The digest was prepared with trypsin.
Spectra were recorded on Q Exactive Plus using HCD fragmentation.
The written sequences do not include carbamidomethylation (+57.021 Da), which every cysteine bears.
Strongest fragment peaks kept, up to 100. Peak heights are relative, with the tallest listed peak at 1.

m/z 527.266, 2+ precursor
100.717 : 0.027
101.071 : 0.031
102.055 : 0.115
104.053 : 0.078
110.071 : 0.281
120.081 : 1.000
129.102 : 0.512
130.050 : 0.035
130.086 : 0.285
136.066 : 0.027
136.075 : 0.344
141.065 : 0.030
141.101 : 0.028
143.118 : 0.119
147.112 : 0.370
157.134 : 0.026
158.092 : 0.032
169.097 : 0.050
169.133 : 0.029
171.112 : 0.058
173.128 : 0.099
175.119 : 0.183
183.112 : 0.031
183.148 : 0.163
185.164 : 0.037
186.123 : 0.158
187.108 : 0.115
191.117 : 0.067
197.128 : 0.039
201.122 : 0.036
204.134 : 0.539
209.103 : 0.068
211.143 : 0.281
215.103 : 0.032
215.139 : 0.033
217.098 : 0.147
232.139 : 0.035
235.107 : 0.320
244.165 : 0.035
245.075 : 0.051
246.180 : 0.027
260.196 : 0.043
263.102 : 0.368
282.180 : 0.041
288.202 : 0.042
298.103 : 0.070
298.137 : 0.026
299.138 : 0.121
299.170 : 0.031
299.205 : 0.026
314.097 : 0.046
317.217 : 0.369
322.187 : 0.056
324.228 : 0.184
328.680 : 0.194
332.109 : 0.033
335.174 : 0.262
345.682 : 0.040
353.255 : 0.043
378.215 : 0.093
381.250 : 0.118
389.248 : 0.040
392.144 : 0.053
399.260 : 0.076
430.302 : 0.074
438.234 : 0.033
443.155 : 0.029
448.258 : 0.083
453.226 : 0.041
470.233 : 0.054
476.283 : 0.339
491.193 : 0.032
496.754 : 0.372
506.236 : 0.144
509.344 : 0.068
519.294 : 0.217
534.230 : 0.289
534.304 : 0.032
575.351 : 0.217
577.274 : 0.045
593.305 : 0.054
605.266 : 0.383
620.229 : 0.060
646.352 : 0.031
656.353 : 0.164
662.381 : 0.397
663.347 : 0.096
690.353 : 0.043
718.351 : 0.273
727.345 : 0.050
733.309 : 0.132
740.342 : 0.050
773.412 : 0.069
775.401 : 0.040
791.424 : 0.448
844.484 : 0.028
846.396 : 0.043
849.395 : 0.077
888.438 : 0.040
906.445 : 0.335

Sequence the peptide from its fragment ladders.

The precursor is at m/z 527.266, its charge is 2+, and its neutral mass is 1052.517 Da.

y series (read from the C-terminus; start 19.018, water plus a proton):
y1 175.119: +156.101 = R
y2 288.202: +113.083 = L/I
y3 389.248: +101.046 = T
y4 476.283: +87.035 = S
y5 575.351: +99.068 = V
y6 662.381: +87.030 = S
y7 791.424: +129.043 = E
y8 906.445: +115.021 = D
What is left from the last y ion to MH+: 147.08 = F

b series, read from the N-terminus, starting from a proton (1.007):
b2 263.102: +262.095 = perhaps D + F, or M + M (order unknown)
b3 392.144: +129.042 = E

FDESVSTLR matches; calculated mass 1052.514 Da. Caveat: nothing in these steps tells L from I.

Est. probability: 99%
Peaks accounted for: 102.055 E immonium | 120.081 F immonium | 158.092 y1-NH3 | 175.119 y1 | 235.107 a2 | 263.102 b2 | 288.202 y2 | 314.097 internal DES-H2O | 332.109 internal DES | 389.248 y3 | 392.144 b3 | 476.283 y4 | 575.351 y5 | 662.381 y6 | 773.412 y7-H2O | 791.424 y7 | 888.438 y8-H2O | 906.445 y8